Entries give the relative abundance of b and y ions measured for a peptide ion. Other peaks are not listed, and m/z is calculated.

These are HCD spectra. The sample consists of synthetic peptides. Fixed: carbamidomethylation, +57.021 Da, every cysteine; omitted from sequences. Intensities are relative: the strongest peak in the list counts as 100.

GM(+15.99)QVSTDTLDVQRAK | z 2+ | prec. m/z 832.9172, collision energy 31
    205.064;19 "b2+"
    333.123;56 "b3+"
    432.191;25 "b4+"
    502.310;6 "y4+"
    601.378;31 "y5+"
    617.325;6 "y11++"
    666.859;12 "y12++"
    716.405;19 "y6+"
    730.889;19 "y13++"
    829.489;6 "y7+"
    930.537;25 "y8+"
    1045.564;25 "y9+"
    1146.611;25 "y10+"
    1233.643;100 "y11+"
    1332.712;25 "y12+"

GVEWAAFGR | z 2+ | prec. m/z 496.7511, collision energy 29
    157.097;51 "b2+"
    175.119;4 "y1+"
    232.140;17 "y2+"
    261.145;2 "y5++"
    286.140;18 "b3+"
    354.185;4 "y6++"
    379.209;32 "y3+"
    450.246;62 "y4+"
    472.219;5 "b4+"
    521.283;100 "y5+"
    543.256;4 "b5+"
    614.293;1 "b6+"
    707.362;86 "y6+"
    818.383;10 "b8+"
    836.405;54 "y7+"

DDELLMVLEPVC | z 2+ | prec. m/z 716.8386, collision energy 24
    179.048;31 "y1+"
    231.061;2 "b2+"
    278.117;7 "y2+"
    360.104;13 "b3+"
    375.170;100 "y3+"
    473.188;23 "b4+"
    504.212;20 "y4+"
    586.272;29 "b5+"
    617.296;12 "y5+"
    716.365;51 "y6+"
    717.312;29 "b6+"
    816.381;17 "b7+"
    847.405;12 "y7+"
    929.465;8 "b8+"
    960.489;4 "y8+"
    1058.507;8 "b9+"

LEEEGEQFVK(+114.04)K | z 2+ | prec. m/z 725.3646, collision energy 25
    147.113;37 "y1+"
    243.134;100 "b2+"
    372.177;41 "b3+"
    389.251;64 "y2+"
    475.259;5 "y7++"
    488.319;32 "y3+"
    501.219;27 "b4+"
    539.780;6 "y8++"
    558.241;7 "b5+"
    604.301;77 "y9++"
    635.388;45 "y4+"
    668.823;50 "y10++"
    687.283;14 "b6+"
    763.446;42 "y5+"
    815.342;13 "b7+"
    892.489;20 "y6+"
    949.510;98 "y7+"
    962.410;12 "b8+"
    1061.479;20 "b9+"
    1078.553;58 "y8+"
    1207.595;79 "y9+"
    1303.616;22 "b10+"
    1336.638;8 "y10+"

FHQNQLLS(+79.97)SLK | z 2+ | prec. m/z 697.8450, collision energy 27
    147.113;12 "y1+"
    260.197;4 "y2+"
    285.135;100 "b2+"
    347.229;8 "y3+"
    413.193;27 "b3+"
    514.227;9 "y4+"
    527.236;5 "b4+"
    624.311;23 "y10++"
    627.311;5 "y5+"
    655.295;13 "b5+"
    740.395;6 "y6+"
    768.379;13 "b6+"
    881.463;10 "b7+"
    982.497;11 "y8+"
    1110.555;7 "y9+"

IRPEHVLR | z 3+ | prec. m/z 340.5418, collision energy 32
    175.119;72 "y1+"
    262.669;18 "y4++"
    270.192;30 "b2+"
    288.203;76 "y2+"
    317.177;15 "b5++"
    366.711;1 "b6++"
    367.245;4 "b3+"
    375.716;6 "y6++"
    387.271;100 "y3+"
    453.767;11 "y7++"
    496.288;70 "b4+"
    524.330;22 "y4+"
    633.347;19 "b5+"
    653.373;10 "y5+"
    732.415;1 "b6+"
    750.426;6 "y6+"

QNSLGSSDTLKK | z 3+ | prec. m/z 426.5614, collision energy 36
    147.113;59 "y1+"
    243.109;20 "b2+"
    245.173;15 "y4++"
    275.208;100 "y2+"
    330.141;10 "b3+"
    346.203;23 "y6++"
    388.292;35 "y3+"
    389.719;33 "y7++"
    418.230;13 "y8++"
    489.340;76 "y4+"
    604.366;57 "y5+"
    691.398;82 "y6+"
    778.430;20 "y7+"
    835.452;79 "y8+"
    948.536;4 "y9+"

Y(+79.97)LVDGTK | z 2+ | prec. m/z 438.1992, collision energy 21
    147.113;14 "y1+"
    248.160;2 "y2+"
    305.182;20 "y3+"
    316.684;1 "y6++"
    357.121;42 "b2+"
    420.209;58 "y4+"
    456.189;9 "b3+"
    519.277;100 "y5+"
    571.216;2 "b4+"
    632.361;17 "y6+"
    729.286;2 "b6+"

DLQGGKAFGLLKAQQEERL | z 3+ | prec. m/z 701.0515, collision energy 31
    229.118;32 "b2+"
    288.203;8 "y2+"
    357.177;12 "b3+"
    414.198;4 "b4+"
    417.246;16 "y3+"
    501.272;32 "y8++"
    546.288;12 "y4+"
    557.814;20 "y9++"
    642.867;12 "y11++"
    650.375;12 "b13++"
    670.352;8 "b7+"
    674.347;32 "y5+"
    714.404;4 "b14++"
    716.401;20 "y12++"
    751.920;28 "y13++"
    802.405;52 "y6+"
    815.967;8 "y14++"
    844.478;16 "y15++"
    872.989;100 "y16++"
    874.442;36 "b9+"
    937.018;32 "y17++"
    985.526;4 "b18++"
    987.526;16 "b10+"
    1001.537;32 "y8+"
    1100.610;16 "b11+"
    1114.621;8 "y9+"
    1284.727;4 "y11+"

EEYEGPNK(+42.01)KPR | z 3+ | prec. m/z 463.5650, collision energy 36
    175.119;17 "y1+"
    259.092;7 "b2+"
    272.172;84 "y2+"
    285.690;7 "y4++"
    342.711;7 "y5++"
    391.238;57 "y6++"
    400.267;41 "y3+"
    419.748;100 "y7++"
    484.270;14 "y8++"
    565.801;6 "y9++"
    570.372;40 "y4+"
    684.415;44 "y5+"
    781.468;16 "y6+"
    838.489;37 "y7+"
    967.532;9 "y8+"